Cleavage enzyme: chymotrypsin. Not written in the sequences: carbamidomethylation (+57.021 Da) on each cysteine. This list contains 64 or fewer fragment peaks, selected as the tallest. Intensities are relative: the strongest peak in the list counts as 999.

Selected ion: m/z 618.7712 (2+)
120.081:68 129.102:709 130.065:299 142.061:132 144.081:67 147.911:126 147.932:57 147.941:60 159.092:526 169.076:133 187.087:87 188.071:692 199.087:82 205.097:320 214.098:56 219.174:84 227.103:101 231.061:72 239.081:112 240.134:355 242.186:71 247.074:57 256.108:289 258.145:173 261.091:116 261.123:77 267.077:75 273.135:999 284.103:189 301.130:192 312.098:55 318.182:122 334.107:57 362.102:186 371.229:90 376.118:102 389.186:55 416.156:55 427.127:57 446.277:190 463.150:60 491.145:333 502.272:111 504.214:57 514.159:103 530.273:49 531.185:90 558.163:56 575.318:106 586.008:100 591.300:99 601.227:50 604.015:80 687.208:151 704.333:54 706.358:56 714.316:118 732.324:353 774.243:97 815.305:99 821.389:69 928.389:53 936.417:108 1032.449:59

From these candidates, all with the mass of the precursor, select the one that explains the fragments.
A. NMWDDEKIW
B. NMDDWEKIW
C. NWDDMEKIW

Choice C (NWDDMEKIW).

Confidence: 99%
Peak labels: y1 = 205.097 | y2 = 318.182 | y3 = 446.277 | y4 = 575.318 | y5 = 706.358 | y6 = 821.389 | y7 = 936.417 | b2 = 301.130 | b3 = 416.156 | b4 = 531.185 | b8 = 1032.449 | y1-H2O = 187.087 | b2-NH3 = 284.103 | b4-NH3 = 514.159 | b6-NH3 = 774.243 | a2 = 273.135 | internal DDM = 362.102 | internal EKI = 371.229 | internal DME = 376.118 | internal MEK = 389.186 | internal DDME = 491.145 | internal MEKI = 502.272 | internal DMEK = 504.214 | imm. W = 159.092